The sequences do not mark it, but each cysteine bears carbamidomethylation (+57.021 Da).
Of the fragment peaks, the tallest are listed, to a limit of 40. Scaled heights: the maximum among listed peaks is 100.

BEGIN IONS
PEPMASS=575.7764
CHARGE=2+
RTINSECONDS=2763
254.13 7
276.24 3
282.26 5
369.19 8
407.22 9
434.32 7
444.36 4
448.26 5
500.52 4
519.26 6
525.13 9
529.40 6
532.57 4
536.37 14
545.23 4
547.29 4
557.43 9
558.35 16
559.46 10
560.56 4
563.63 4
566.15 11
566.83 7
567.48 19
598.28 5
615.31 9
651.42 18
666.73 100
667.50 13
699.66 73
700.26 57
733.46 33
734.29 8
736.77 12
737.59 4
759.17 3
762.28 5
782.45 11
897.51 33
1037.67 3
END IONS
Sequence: (+26)-LNDMDFIEK, probability 80%
Neutral mass: 1149.538 Da
Ion assignments: y2+ at 276.24; y4+ at 536.37; y5+ at 651.42; y6+ at 782.45; y7+ at 897.51; b2+ at 254.13; b3+ at 369.19; b5+ at 615.31; b6+ at 762.28; y4-NH3+ at 519.26; b5-NH3+ at 598.28; precursor-H2O++ at 566.83

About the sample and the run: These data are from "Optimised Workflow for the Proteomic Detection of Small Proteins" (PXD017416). The analysed material came from Bacillus subtilis subsp. subtilis str. 168. The sample: strain: 168 trp+; material: cells (intracellular proteins); extract: Lys-C digest; method: LTQ Orbitrap Elite, CID. Method used for fragmentation: CID. Fragments were measured at unit resolution, so match them within 0.5 m/z.